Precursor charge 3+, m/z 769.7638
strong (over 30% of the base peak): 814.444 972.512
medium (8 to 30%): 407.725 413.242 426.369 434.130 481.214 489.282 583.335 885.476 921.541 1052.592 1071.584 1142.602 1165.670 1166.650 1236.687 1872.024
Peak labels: y7++ = 407.73; b4+ = 413.24; y4+ = 489.28; y7+ = 814.44; y8+ = 885.48; b10+ = 921.54; y9+ = 972.51; b11+ = 1052.59; y10+ = 1071.58; y11+ = 1142.60; b12+ = 1165.67; b13+ = 1236.69
Rank 1: LIGELLGPGAMLAVSAPLDTVNR
Estimated probability: 0.90
Modifications: none | Monoisotopic mass: 2306.2668 Da | Error: +1.2 ppm | Matched intensity: 83% | Bonds covered: 9 of 22 | Protein's organism: Myxococcus xanthus | Order not shown by the fragments: L1-E4, L5-A10, P17-D19, T20-R23

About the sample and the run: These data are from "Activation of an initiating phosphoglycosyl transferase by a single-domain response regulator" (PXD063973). Source organism: Myxococcus xanthus DK 1622. Conditions of this sample: strain: DK1622 background; material: cells. Enzyme: trypsin. Which instrument and fragmentation? Orbitrap Exploris 480 and HCD.